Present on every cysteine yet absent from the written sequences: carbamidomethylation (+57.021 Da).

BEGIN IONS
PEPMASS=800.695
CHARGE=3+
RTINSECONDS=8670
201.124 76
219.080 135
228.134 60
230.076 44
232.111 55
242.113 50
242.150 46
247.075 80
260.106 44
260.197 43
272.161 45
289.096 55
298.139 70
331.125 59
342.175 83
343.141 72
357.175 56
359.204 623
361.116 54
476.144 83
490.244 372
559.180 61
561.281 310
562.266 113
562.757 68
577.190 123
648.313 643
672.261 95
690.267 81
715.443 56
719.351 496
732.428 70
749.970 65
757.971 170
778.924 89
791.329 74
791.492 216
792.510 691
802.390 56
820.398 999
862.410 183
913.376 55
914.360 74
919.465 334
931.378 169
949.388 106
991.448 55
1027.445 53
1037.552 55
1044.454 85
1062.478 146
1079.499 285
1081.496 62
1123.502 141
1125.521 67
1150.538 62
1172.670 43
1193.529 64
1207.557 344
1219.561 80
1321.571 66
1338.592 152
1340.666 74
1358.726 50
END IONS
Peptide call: DMNDTLTSALMGACVTASAMPSR
Est. probability: 0.99
Also possible: none close
Elemental formula: C95H162N28O36S4
Calculated monoisotopic mass: 2399.0589 Da
Bonds covered: 17 of 22
From protein: Nucleolar MIF4G domain-containing protein 1 (NOM1, Q5C9Z4)
Position in protein: 395-417
Organism: Homo sapiens
Observed mass: 2399.063 Da
Assigned peaks:
y3: 359.204
y4: 490.244
y5: 561.281
y6: 648.313
y7: 719.351
y8: 820.398
y9: 919.465
y10: 1079.499
y11: 1150.538
y12: 1207.557
y13: 1338.592
b2: 247.075
b3: 361.116
b4: 476.144
b5: 577.190
b7: 791.329
b9: 949.388
b10: 1062.478
b11: 1193.529
b13: 1321.571
y3-17: 342.175
y8-18: 802.390
b5-18: 559.180
b6-18: 672.261
b9-18: 931.378
a2: 219.080
internal-VT: 201.124
internal-ND: 230.076
internal-CV-28: 232.111
internal-CV: 260.106
internal-SAL: 272.161
internal-GAC: 289.096
internal-NDT: 331.125

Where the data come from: Species sampled: Homo sapiens. Sample conditions: run type: fraction series; material: cell lysate tryptic digest; method: 2D SCX-RP UHPLC-MS/MS, long gradients; fraction: SCX 10 mM salt step. Protease used: trypsin. Fragmentation used: HCD.